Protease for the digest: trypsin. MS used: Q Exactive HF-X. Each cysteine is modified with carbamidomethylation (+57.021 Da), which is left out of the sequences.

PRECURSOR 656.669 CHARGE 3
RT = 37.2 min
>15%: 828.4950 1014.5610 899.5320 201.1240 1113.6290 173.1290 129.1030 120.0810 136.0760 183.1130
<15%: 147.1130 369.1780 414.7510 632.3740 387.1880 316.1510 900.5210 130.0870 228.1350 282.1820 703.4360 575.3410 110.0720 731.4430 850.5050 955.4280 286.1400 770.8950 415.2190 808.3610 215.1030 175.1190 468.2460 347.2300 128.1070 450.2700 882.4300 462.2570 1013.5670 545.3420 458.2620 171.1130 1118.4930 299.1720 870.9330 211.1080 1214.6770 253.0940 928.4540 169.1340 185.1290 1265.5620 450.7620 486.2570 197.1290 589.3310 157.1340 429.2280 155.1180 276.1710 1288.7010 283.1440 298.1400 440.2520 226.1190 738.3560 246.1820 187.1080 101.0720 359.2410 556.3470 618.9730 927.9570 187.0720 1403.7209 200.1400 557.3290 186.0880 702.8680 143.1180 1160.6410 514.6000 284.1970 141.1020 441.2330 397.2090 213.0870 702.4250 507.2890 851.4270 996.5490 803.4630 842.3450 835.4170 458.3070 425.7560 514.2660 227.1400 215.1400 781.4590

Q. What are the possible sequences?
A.
  LNAEHDGAFYFKIDTVK, probability 99%

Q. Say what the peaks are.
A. 110.0720 immonium H; 120.0810 immonium F; 129.1030 y1-H2O; 130.0870 y1-NH3; 136.0760 immonium Y; 147.1130 y1; 200.1400 a2; 211.1080 b2-NH3; 228.1350 b2; 246.1820 y2; 283.1440 b5++; 298.1400 internal-DTV-H2O; 299.1720 b3; 316.1510 internal-DTV; 347.2300 y3; 425.7560 y7++; 458.2620 internal-KIDT; 462.2570 y4; 507.2890 y8++; 557.3290 y5-H2O; 575.3410 y5; 618.9730 y16+++; 703.4360 y6; 770.8950 y13++; 808.3610 b8; 835.4170 y14++; 850.5050 y7; 870.9330 y15++; 927.9570 y16++; 928.4540 y16++ isotope; 955.4280 b9; 996.5490 y8-NH3; 1013.5670 y8; 1118.4930 b10; 1160.6410 y9; 1265.5620 b11; 1288.7010 y11; 1403.7209 y12
Looks chimeric with: VTVDAPVSSVALR (2+), giving 175.1190 y1; 201.1240 b2; 359.2410 y3; 415.2190 b4; 458.3070 y4; 486.2570 b5; 545.3420 y5; 632.3740 y6; 731.4430 y7; 828.4950 y8; 899.5320 y9; 1014.5610 y10; 1113.6290 y11; 1214.6770 y12